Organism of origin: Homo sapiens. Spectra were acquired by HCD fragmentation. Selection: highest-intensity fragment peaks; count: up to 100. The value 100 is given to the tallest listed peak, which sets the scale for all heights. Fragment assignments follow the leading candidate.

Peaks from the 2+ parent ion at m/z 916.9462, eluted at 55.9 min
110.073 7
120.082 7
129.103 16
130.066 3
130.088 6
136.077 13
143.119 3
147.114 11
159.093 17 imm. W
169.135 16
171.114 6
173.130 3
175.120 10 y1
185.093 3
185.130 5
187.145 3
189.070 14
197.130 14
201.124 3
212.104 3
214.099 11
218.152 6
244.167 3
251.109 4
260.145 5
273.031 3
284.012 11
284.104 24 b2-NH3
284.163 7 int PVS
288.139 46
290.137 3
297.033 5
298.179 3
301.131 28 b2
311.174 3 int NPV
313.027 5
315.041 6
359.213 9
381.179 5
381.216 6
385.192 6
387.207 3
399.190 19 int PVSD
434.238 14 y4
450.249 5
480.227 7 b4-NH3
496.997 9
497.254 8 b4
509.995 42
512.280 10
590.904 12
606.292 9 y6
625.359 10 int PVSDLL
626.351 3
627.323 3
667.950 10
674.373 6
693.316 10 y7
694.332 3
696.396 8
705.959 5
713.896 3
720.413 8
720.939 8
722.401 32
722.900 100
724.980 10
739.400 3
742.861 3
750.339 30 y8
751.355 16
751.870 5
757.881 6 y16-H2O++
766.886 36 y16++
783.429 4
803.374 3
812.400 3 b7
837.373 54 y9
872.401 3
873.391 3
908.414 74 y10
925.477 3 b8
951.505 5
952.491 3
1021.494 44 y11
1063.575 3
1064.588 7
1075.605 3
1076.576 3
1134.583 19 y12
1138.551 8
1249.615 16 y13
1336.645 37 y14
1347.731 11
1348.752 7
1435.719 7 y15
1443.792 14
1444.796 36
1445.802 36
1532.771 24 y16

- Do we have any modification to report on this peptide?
  No, none.

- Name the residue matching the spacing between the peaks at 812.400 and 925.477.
  The interval measures 113.077 and matches leucine or isoleucine (L/I), residue mass 113.084.

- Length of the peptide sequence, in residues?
  Peptide length = 18 residues.

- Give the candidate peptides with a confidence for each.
  WNPVSDLLASGSGDSTAR
Reliability: almost certain, 99%
Alternative assignments: none

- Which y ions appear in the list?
  y1, y4, y6, y7, y8, y9, y10, y11, y12, y13, y14, y15 and y16.